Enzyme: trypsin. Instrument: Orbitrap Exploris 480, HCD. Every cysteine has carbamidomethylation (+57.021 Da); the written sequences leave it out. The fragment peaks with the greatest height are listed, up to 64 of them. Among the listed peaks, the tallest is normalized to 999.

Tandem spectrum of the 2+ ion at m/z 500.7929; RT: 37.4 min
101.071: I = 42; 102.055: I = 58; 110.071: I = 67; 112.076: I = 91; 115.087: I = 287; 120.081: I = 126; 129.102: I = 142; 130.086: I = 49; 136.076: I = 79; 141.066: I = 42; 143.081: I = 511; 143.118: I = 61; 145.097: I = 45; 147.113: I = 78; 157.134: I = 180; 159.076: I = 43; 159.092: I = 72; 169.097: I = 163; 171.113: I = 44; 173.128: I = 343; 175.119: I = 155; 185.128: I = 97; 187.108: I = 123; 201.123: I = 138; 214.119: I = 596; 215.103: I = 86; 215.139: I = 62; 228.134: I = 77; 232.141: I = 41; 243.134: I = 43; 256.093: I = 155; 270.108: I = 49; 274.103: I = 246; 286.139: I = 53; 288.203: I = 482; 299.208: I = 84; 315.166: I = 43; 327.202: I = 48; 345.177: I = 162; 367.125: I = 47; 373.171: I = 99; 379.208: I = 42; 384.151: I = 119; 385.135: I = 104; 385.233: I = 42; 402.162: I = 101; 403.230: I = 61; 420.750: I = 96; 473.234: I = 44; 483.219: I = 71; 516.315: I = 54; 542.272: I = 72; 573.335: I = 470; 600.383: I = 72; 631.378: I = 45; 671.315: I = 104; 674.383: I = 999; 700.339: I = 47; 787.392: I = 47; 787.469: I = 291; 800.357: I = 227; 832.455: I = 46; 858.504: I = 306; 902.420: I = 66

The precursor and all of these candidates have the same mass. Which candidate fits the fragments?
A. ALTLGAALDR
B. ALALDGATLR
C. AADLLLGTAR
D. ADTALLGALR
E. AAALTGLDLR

Answer: E
b and y ions matched in the spectrum: 3 for A, 3 for B, 3 for C, 2 for D and 11 for E.

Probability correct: 99%
Fragment ions:
674.383 → y6
214.119 → b3
143.081 → b2
288.203 → y2
573.335 → y5
858.504 → y8
787.469 → y7
115.087 → a2
157.134 → int(AL-CO)
175.119 → y1
185.128 → int(AL)
420.750 → y8-H2O²⁺
299.208 → a4
215.139 → int(LT)
143.118 → int(GL-CO)
403.230 → y3
516.315 → y4
286.139 → int(GLD)
327.202 → b4
171.113 → int(GL)
159.076 → int(TG)
141.066 → int(TG-H2O)
385.233 → y7-H2O²⁺